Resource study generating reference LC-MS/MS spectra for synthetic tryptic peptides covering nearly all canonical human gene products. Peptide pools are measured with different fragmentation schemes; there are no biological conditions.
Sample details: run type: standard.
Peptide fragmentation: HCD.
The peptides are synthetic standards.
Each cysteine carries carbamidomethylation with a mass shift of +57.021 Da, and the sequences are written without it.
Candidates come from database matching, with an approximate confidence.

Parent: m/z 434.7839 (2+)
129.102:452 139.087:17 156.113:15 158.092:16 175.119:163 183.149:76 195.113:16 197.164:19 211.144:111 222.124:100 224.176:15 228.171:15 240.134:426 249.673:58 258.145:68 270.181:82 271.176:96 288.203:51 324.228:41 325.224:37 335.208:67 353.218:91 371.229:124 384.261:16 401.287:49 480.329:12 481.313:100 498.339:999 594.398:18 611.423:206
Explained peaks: y1 175.119, y2 288.203, y3 401.287, y4 498.339, y4^2 249.673, y5 611.423, b2 258.145, b3 371.229, y1-NH3 158.092, y2-NH3 271.176, y3-NH3 384.261, y4-H2O 480.329, y4-NH3 481.313, y5-NH3 594.398, b2-H2O 240.134, b3-H2O 353.218, internal-IP-CO 183.149, internal-IP 211.144, internal-IPI 324.228
Suggested sequence: EKIPIIR
Probability correct: 99%
Alternative assignments: none close
Modifications: none; Monoisotopic mass: 867.5542 Da; Matched intensity: 77%; Neutral mass: 867.553 Da